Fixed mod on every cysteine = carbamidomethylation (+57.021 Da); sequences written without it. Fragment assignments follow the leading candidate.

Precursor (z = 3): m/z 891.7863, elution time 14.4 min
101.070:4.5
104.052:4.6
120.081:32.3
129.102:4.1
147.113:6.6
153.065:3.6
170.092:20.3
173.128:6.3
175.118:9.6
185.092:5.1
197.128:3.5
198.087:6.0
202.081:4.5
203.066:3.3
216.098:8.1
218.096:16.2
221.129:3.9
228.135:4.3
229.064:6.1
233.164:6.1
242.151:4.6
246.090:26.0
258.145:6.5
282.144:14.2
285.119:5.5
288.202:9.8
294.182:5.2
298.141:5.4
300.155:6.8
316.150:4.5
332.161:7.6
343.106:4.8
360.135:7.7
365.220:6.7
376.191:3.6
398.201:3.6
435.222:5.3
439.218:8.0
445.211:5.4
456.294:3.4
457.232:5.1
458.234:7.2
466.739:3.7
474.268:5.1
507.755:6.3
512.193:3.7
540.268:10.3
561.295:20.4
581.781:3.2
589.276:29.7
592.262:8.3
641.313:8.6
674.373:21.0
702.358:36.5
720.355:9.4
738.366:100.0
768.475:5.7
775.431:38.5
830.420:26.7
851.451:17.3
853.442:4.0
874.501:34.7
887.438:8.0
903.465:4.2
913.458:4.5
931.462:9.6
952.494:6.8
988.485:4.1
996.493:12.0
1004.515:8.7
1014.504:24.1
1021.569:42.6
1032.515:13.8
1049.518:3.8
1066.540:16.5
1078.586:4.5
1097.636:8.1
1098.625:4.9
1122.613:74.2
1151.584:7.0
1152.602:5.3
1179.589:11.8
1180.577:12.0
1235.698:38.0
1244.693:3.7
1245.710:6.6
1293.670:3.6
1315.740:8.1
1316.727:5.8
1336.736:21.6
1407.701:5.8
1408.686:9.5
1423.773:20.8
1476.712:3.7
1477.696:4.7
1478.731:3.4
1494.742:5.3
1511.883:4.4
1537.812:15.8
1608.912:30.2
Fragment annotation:
* 147.11 = y1 +K
* 439.22 = y3 +YE
* 540.27 = y4 +T
* 641.31 = y5 +T
* 738.37 = y6 +P
* 851.45 = y7 +L
* 952.49 = y8 +T
* 1066.54 = y9 +N
* 1293.67 = y22^2+
* 458.23 = b4
* 589.28 = b5 +M
* 702.36 = b6 +L
* 830.42 = b7 +Q
* 931.46 = b8 +T
* 1032.52 = b9 +T
* 1179.59 = b10 +F
* 1407.70 = b12 +LD
* 1494.74 = b13 +S
* 129.10 = y1-H2O
* 258.15 = y2-H2O
* 720.36 = y6-H2O
* 1049.52 = y9-NH3
* 913.46 = b8-H2O
* 457.23 = b8-H2O^2+
* 1014.50 = b9-H2O
* 507.76 = b9-H2O^2+
* 581.78 = b10-NH3^2+
* 1476.71 = b13-H2O
* 1477.70 = b13-NH3
* 903.47 = a8
* 1004.52 = a9
* 1151.58 = a10
* 282.14 = internal-PTT-H2O
* 298.14 = internal-LDS-H2O
* 300.16 = internal-PTT
* 316.15 = internal-LDS
* 592.26 = internal-PTTYE
* 101.07 = imm(Q)
* 104.05 = imm(M)
* 120.08 = imm(F)
Possible sequences: {"SRDVMLQTTFLDSINTLPTTYEK": "99%"}
Modifications: none; Elemental formula: C117H189N29O40S; Explained intensity: 42%; Precursor neutral mass: 2672.337 Da

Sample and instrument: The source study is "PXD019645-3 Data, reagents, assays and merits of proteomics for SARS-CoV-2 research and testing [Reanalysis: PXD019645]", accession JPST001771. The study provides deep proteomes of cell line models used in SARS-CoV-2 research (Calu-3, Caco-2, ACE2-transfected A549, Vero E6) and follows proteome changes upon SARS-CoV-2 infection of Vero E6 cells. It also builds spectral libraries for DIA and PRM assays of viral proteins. enzyme=trypsin. Measured on Orbitrap Fusion Lumos.